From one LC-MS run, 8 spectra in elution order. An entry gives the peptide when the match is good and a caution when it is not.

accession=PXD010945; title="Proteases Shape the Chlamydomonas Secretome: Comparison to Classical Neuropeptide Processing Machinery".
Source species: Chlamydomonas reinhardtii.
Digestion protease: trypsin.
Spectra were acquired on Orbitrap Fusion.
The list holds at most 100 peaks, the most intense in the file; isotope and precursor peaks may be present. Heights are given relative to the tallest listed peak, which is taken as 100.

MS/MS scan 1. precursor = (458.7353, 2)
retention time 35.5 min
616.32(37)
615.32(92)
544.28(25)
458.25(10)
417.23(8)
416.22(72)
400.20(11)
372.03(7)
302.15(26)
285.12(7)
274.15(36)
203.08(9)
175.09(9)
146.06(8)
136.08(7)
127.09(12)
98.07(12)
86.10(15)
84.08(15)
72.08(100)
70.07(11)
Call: unknown

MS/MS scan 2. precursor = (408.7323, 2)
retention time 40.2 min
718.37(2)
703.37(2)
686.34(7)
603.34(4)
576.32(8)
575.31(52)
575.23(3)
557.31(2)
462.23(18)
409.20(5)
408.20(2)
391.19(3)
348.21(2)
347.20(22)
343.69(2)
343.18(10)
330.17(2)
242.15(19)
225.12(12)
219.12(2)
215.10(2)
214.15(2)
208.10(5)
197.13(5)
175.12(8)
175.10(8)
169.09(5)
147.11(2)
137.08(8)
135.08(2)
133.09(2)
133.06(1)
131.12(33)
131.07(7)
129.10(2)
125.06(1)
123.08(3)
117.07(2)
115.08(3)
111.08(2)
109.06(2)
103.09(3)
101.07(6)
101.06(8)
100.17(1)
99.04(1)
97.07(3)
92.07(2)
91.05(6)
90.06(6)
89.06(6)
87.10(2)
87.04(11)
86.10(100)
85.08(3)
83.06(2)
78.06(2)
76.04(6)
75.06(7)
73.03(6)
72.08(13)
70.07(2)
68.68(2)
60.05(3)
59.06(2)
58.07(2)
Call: LQIDTAR, probability 0.85
Fragment matches: imm L/I = 86.10; y5 = 575.31; y3 = 347.20; b2 = 242.15; y4 = 462.23; b2-NH3 = 225.12; y6-H2O²⁺ = 343.18; y5+i = 576.32; y1 = 175.12; y6-NH3 = 686.34; imm Q = 101.07; y6 = 703.37; y6-H2O²⁺+i = 343.69; a2 = 214.15; y3+i = 348.21; imm L/I+i = 87.10; y3-NH3 = 330.17

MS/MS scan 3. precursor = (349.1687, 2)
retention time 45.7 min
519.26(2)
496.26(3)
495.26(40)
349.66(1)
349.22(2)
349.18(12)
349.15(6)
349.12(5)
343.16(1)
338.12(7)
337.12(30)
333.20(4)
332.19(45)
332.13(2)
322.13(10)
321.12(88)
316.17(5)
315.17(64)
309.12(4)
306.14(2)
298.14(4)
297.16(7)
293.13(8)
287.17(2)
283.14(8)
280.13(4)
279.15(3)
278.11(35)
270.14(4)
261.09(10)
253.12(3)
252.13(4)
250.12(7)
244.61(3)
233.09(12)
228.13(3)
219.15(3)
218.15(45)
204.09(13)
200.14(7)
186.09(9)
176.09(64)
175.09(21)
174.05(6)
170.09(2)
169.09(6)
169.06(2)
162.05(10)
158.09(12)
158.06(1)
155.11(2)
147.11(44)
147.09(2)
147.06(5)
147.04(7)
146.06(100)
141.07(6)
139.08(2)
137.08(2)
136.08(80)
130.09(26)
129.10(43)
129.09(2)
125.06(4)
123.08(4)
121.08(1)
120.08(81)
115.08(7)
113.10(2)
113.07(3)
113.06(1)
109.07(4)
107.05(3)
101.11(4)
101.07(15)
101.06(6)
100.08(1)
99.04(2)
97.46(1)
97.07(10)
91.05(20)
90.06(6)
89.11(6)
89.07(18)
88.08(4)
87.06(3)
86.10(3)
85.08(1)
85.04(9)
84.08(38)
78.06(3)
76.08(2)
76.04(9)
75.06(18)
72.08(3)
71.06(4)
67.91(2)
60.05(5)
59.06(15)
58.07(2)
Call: unassigned

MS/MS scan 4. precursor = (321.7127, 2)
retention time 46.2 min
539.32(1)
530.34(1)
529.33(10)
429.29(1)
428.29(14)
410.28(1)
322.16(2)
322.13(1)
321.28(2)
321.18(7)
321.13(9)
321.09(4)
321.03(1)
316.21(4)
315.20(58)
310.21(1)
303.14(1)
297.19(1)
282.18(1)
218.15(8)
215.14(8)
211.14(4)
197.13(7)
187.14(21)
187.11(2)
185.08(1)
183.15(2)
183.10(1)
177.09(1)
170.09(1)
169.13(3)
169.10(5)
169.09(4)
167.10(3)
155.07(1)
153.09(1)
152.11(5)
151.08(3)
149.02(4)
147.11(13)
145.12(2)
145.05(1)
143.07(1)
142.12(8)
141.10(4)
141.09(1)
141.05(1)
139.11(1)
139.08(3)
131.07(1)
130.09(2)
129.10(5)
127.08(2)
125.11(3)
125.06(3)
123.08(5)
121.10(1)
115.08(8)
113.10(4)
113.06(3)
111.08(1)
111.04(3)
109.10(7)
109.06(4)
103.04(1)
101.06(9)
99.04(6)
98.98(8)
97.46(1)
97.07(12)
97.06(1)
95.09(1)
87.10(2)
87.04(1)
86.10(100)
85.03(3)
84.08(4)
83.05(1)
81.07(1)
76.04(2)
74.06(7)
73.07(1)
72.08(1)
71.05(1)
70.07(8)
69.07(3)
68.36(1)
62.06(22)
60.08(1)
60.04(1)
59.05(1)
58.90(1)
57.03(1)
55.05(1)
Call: unassigned

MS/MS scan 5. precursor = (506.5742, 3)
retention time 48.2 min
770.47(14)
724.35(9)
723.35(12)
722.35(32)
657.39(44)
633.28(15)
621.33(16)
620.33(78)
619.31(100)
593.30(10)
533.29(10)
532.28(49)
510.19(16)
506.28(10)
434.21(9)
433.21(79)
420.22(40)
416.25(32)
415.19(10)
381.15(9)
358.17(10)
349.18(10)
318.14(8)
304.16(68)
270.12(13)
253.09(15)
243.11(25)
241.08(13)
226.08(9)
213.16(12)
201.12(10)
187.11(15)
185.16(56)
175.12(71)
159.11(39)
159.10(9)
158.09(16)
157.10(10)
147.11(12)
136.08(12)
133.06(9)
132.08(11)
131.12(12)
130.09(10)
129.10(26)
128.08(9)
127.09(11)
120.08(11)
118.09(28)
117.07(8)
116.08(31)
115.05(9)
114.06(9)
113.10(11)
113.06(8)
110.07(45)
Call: no peptide assigned

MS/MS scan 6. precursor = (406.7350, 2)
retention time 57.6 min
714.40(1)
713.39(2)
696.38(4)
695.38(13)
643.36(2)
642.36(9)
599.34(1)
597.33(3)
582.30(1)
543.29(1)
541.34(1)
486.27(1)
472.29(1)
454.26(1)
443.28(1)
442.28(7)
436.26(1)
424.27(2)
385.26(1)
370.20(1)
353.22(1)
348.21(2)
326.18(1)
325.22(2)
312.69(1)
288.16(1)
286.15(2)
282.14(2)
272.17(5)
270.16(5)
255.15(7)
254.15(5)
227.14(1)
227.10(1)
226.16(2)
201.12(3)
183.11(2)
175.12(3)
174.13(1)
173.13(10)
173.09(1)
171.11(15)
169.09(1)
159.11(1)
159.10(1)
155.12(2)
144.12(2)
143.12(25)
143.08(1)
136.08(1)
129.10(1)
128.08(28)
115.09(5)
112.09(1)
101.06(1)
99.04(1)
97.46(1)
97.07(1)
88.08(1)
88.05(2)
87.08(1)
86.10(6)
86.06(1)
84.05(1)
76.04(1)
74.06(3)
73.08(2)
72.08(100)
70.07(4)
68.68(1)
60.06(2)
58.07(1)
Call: not identified

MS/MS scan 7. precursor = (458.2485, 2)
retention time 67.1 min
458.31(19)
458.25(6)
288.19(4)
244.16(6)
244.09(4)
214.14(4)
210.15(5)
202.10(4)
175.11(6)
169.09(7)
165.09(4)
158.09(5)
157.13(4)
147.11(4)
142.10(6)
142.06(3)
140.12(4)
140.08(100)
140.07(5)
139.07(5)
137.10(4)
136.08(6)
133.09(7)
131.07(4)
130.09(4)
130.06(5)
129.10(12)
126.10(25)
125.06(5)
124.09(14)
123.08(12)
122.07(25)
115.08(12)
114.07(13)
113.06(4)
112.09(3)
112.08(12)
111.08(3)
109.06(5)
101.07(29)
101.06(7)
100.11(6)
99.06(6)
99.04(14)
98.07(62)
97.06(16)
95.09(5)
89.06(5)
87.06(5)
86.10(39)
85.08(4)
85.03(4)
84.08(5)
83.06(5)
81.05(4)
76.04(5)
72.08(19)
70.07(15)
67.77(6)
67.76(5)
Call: no confident match

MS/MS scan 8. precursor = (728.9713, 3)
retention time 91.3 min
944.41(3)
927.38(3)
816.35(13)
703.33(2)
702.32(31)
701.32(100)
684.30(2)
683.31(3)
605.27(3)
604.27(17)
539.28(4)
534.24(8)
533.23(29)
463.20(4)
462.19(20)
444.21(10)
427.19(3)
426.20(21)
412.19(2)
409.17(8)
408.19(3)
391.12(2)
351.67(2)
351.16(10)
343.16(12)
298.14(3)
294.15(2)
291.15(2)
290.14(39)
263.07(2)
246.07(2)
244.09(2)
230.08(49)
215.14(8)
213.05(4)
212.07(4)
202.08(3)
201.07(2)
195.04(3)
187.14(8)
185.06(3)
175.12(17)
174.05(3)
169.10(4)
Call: not identified